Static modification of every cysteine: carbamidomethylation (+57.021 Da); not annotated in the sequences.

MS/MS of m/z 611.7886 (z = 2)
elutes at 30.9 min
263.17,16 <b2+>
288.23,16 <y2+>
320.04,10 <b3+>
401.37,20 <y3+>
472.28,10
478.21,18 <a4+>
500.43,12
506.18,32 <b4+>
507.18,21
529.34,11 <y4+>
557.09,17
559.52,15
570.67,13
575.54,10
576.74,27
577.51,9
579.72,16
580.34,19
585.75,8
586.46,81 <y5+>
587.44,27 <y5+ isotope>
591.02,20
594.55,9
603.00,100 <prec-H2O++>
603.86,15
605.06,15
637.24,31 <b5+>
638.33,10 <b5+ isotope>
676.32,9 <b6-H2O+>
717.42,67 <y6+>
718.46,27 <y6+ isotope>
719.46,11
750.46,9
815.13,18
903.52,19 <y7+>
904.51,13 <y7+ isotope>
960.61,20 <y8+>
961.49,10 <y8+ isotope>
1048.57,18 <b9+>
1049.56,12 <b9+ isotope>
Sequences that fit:
1. M[Oxidation]N[Deamidated]GWMGQLIR | secure
PTMs: oxidation on M1 and deamidation on N2; Error: -0.7 ppm; Share of listed intensity explained: 67%; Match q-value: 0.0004; Precursor neutral mass: 1221.563 Da; Residues whose order the peaks leave open: M1-N2

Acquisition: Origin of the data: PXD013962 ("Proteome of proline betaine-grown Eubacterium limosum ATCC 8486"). Species: Eubacterium limosum. The study asks which enzymes let the human gut acetogen Eubacterium limosum demethylate proline betaine to N-methyl proline. Cells grown on defined medium with proline betaine were profiled by proteomics, and the proteomes were compared with lactate-grown cells to find the proline betaine:tetrahydrofolate methyltransferase system. Recorded for this sample: strain: ATCC 8486; material: cells; medium: defined medium with 50 mM proline betaine; treatment: growth substrate proline betaine. Protein cleavage by trypsin. The mass spectrometer used for acquisition was Orbitrap Fusion. Low-resolution MS/MS; allow 0.5 m/z on fragment masses.